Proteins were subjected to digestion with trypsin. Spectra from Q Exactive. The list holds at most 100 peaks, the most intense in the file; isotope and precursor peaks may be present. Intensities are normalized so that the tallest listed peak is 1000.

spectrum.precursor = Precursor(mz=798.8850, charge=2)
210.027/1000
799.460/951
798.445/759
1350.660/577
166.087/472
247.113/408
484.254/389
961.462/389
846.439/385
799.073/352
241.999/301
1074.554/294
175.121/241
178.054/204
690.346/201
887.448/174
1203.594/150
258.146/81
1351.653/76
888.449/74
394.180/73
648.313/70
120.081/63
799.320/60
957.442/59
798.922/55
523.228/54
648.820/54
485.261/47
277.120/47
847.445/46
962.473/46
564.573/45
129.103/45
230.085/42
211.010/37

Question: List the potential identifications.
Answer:
- VM[Oxidation]FEIDGVSEEVAR (0.99)

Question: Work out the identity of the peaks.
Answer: 175.121 -> y1, 690.346 -> y6, 846.439 -> y8, 961.462 -> y9, 1074.554 -> y10, 1203.594 -> y11, 1350.660 -> y12, 247.113 -> b2, 394.180 -> b3, 523.228 -> b4, 277.120 -> internal FE, 120.081 -> imm F, 847.445 -> y8 isotope, 962.473 -> y9 isotope, 1351.653 -> y12 isotope

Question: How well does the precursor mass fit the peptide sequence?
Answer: The computed m/z is 798.8823; the error is therefore +3.3 ppm.